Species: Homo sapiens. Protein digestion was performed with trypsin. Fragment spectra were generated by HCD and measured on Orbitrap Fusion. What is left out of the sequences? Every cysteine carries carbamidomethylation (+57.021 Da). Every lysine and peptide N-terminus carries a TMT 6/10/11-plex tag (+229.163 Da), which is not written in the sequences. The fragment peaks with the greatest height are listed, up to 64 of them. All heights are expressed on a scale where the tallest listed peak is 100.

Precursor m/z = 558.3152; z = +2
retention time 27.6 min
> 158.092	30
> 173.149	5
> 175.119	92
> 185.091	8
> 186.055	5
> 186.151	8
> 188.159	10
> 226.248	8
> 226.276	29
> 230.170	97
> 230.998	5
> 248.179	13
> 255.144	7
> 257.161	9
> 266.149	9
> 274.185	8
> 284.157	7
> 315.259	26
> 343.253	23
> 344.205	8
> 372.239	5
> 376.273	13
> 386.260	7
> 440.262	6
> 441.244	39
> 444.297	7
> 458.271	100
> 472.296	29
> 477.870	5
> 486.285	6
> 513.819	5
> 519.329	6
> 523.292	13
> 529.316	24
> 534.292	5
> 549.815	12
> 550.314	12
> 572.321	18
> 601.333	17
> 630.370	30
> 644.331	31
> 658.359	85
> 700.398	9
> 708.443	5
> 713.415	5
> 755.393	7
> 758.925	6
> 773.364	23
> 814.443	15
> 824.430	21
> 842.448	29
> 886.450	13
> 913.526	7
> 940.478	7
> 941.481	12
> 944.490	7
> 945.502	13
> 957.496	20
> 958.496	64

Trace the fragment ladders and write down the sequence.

For precursor m/z 558.3152 and charge 2+: neutral mass 1114.616 Da.

In the y series, reading runs from the C-terminus and begins at water plus a proton (19.018):
y1 175.119: +156.101 = R
y2 274.185: +99.066 = V
y4 458.271: +184.086 = tentatively P + S, order unknown
y 644.331: +186.060 = tentatively W, or A + D, or E + G, order unknown
Last y -> MH+ (whole peptide): 471.29 = tentatively E + L/I, after taking off the terminal +229.16, order unknown

b ladder, starting at 1.007 for a proton, read from the N-terminus:
b1 343.253: +342.246 = L/I with the terminal +229.16
b2 472.296: +129.043 = E
b3 529.316: +57.020 = G
b4 658.359: +129.043 = E
b6 842.448: +184.089 = tentatively P + S, order unknown
Between the last b ion and the whole peptide (MH+ - H2O): 255.16 = tentatively R + V, order unknown

What the steps support is LEGE[gap 184.089]VR; they leave the rest open. Each L may be isoleucine.

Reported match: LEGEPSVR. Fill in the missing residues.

184.089 Da is PS, whose residues add up to 184.085.
Calculated mass 1114.619 Da; observed 1114.616 Da.

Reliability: near certain
Peak annotations: 458.271 y4, 230.170 intact tag, 175.119 y1, 658.359 b4, 441.244 y4-NH3, 644.331 y6, 158.092 y1-NH3, 472.296 b2, 842.448 b6, 315.259 a1, 529.316 b3, 343.253 b1, 824.430 b6-H2O, 814.443 a6, 257.161 y2-NH3, 274.185 y2, 185.091 int(PS), 444.297 a2, 440.262 y4-H2O